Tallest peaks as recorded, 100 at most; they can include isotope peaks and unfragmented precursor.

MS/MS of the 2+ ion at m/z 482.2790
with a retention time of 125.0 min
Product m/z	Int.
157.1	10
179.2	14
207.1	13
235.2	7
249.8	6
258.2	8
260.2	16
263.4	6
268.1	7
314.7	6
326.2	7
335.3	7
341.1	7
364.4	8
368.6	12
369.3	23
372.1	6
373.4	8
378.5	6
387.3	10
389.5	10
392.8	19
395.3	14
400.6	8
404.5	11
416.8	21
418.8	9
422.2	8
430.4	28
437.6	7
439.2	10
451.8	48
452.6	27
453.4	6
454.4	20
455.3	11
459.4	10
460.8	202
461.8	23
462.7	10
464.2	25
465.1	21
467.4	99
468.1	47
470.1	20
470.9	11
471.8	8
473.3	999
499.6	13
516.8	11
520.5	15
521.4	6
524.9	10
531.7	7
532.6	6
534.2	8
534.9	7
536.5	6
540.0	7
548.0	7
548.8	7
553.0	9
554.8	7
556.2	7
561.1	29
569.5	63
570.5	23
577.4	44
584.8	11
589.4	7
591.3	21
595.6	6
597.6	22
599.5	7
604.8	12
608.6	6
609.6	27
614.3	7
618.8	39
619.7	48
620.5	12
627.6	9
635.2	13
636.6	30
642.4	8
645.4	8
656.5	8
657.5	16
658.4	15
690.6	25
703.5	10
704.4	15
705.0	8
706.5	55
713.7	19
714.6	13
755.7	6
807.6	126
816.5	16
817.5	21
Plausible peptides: {"[Carbamyl]-LTEFGIIK": 0.90}
Mods: carbamylation on the N-terminus
Chemical formula: C45H74N10O13
Theoretical neutral mass: 962.5437 Da
Species: Bacillus subtilis
Observed mass: 962.543 Da
Residues the ladder does not order: none
Labelled peaks: 430.4 (y4) | 577.4 (y5) | 706.5 (y6) | 807.6 (y7) | 591.3 (b5) | 817.5 (b7) | 369.3 (b3-H2O) | 473.3 (parent-H2O(2+))

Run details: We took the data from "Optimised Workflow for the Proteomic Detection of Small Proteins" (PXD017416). Biological source: Bacillus subtilis subsp. subtilis str. 168. Sample conditions: strain: 168 trp+; material: cells; extract: Lys-C digest; method: LTQ Orbitrap Elite, CID. Fragmentation technique: CID. The fragment scans are low resolution (about ±0.5 m/z).